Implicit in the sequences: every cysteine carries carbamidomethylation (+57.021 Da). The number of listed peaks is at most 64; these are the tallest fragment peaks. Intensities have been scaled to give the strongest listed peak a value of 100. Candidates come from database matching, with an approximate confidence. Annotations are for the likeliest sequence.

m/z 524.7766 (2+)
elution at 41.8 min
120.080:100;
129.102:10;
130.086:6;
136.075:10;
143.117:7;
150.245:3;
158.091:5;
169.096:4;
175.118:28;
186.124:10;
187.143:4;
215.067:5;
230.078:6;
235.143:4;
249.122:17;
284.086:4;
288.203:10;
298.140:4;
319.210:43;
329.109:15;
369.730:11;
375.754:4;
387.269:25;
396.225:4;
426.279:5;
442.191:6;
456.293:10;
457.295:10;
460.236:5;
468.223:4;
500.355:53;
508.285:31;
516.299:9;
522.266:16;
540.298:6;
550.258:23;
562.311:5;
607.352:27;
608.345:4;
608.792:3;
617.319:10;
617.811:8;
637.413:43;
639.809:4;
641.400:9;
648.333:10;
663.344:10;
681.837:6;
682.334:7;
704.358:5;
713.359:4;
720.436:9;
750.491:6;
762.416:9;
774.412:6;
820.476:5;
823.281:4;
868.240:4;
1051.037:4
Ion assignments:
175.12 y1
508.29 y4
607.35 y5
720.44 y6
215.07 b2
329.11 b3
442.19 b4
158.09 y1-NH3
136.08 imm. Y
Best match: (ac)-GDNLVYAVR (firm)
PTMs: acetylation on the N-terminus
Chemical formula: C46H73N13O15
Calculated monoisotopic mass: 1047.5349 Da
Precursor mass error: +3.6 ppm
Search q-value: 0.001
Protein: Eukaryotic translation initiation factor 2A (eif-2A, Q19052)
Protein positions: 2-10
Organism: Caenorhabditis elegans
Precursor neutral mass: 1047.539 Da

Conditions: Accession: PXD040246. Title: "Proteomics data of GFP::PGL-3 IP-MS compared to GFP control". Sampled organism(s): Caenorhabditis elegans. Sample details: material: embryos; treatment: heat stress (26 °C); extract: GFP-Trap immunoprecipitation. Peptides were generated by digestion with trypsin. Measured on Orbitrap Exploris 480 (HCD).